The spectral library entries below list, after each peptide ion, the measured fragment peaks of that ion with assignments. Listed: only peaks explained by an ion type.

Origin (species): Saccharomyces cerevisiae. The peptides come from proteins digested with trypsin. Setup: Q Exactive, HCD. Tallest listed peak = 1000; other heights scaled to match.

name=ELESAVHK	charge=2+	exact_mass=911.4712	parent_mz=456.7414
86.097,1000 (Imm-L/I)
215.138,654 (a2)
102.055,542 (a1)
147.112,424 (y1)
129.102,423 (y1-H2O)
84.081,401 (Imm-K-NH3)
110.071,382 (Imm-H)
284.171,331 (y2)
84.045,319 (Imm-E-H2O)
541.309,315 (y5)
130.086,293 (y1-NH3)
72.081,252 (Imm-V)
670.354,243 (y6)
225.122,228 (b2-H2O)
266.159,183 (y2-H2O)
326.673,143 (y6-H2O^2)
652.337,115 (y6-H2O)
454.277,112 (y4)
243.133,104 (b2)
448.237,65 (p-H2O^2 iso1)
447.737,63 (p-H2O^2)
131.081,61 (SA-CO internal)
395.201,49 (SAVH internal)
141.065,46 (SA-H2O internal)
159.076,45 (SA internal)
354.164,44 (b3-H2O)
101.107,44 (Imm-K)
383.238,44 (y3)
Confidence in the match: firm, 99%

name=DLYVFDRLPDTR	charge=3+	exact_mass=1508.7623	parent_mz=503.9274
276.166,1000 (y2)
201.123,737 (a2)
136.075,390 (Imm-Y)
120.081,191 (Imm-F)
641.332,174 (y10^2)
229.117,139 (b2)
559.800,123 (y9^2)
235.143,107 (YV-CO internal)
510.265,96 (y8^2)
175.119,73 (y1)
482.269,58 (DRLP internal)
379.218,45 (y6^2)
488.247,42 (y4)
259.139,39 (y2-NH3)
263.138,37 (YV internal)
392.180,35 (b3)
158.092,34 (y1-NH3)
1002.494,33 (y8-NH3)
601.330,19 (y5)
419.199,16 (FDR internal)
258.154,13 (y2-H2O)
Confidence in the match: firm, 99%

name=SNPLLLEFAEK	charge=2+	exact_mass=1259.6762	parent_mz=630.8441
183.147,1000 (PL-CO internal)
849.469,942 (y7)
211.144,803 (PL internal)
736.391,667 (y6)
202.081,645 (b2)
494.258,332 (y4)
1059.600,331 (y9)
962.549,312 (y8)
324.227,305 (PLL internal)
120.081,304 (Imm-F)
530.305,270 (y9^2)
623.300,265 (y5)
185.055,204 (b2-NH3)
347.192,186 (y3)
129.102,176 (y1-H2O)
299.134,173 (b3)
147.112,166 (y1)
258.143,161 (y2-H2O)
395.191,144 (b4-NH3)
174.087,130 (a2)
276.155,129 (y2)
412.221,115 (b4)
243.133,113 (LE internal)
384.224,108 (a4)
348.152,59 (EFA internal)
282.109,58 (b3-NH3)
130.085,56 (y1-NH3)
566.355,53 (PLLLE internal)
605.293,52 (y5-H2O)
713.418,48 (PLLLEF internal)
461.238,41 (LEFA internal)
102.056,40 (Imm-E)
437.311,37 (PLLL internal)
215.137,36 (LE-CO internal)
184.073,35 (b2-H2O)
390.201,32 (LEF internal)
Confidence in the match: firm, 99%

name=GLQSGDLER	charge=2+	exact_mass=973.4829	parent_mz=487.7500
143.117,1000 (a2)
86.096,656 (Imm-L/I)
101.071,554 (Imm-Q)
676.322,464 (y6)
175.118,341 (y1)
393.689,314 (y7-H2O^2)
171.112,304 (b2)
84.045,280 (Imm-E-H2O)
417.245,224 (y3)
589.287,207 (y5)
304.159,134 (y2)
787.357,134 (y7-NH3)
804.377,126 (y7)
102.055,66 (Imm-E)
532.269,61 (y4)
112.087,50 (Imm-R-NH3)
786.376,42 (y7-H2O)
299.170,41 (b3)
158.092,41 (y1-NH3)
Confidence in the match: firm, 99%